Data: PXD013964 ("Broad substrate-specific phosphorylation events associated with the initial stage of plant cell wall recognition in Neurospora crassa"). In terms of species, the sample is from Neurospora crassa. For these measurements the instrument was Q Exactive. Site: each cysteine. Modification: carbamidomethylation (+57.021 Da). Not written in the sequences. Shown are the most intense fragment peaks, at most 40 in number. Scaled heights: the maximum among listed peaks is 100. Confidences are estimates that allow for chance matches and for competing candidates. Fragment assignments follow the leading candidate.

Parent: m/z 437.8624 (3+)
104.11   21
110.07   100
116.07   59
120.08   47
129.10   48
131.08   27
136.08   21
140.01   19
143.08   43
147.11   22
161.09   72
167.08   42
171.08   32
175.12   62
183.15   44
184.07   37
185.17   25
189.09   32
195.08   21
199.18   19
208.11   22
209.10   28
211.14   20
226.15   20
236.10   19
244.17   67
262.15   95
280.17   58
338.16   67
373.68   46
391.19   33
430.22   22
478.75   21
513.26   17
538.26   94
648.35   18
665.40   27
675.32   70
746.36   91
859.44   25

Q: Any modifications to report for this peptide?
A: Yes. To be listed: phosphorylation on S3.

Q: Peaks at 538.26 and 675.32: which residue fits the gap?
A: Here the gap is 137.06, a match for histidine (H) with its residue mass of 137.06.

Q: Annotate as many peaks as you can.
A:
175.12 → y1+
262.15 → y2+
391.19 → y3+
538.26 → y4+
675.32 → y5+
338.16 → y5++
746.36 → y6+
373.68 → y6++
859.44 → y7+
430.22 → y7++
478.75 → y8++
189.09 → b2+
513.26 → y9-H3PO4++
171.08 → b2-H2O+
161.09 → a2+
183.15 → internal PL-CO
209.10 → internal AH
211.14 → internal PL
110.07 → imm. H
120.08 → imm. F

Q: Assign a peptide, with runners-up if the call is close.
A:
- TSS[Phospho]PLAHFESR	high, 90%

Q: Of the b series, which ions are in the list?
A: b2.

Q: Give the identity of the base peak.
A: The peak at m/z 110.07 is assigned to imm. H, which represents the immonium ion of histidine.

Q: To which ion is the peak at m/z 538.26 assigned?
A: m/z 538.26 is identified as y4+, representing the last 4 residues (FESR), charge 1+.

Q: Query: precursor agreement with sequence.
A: The calculated m/z comes out at 437.8625, for an error of -0.2 ppm.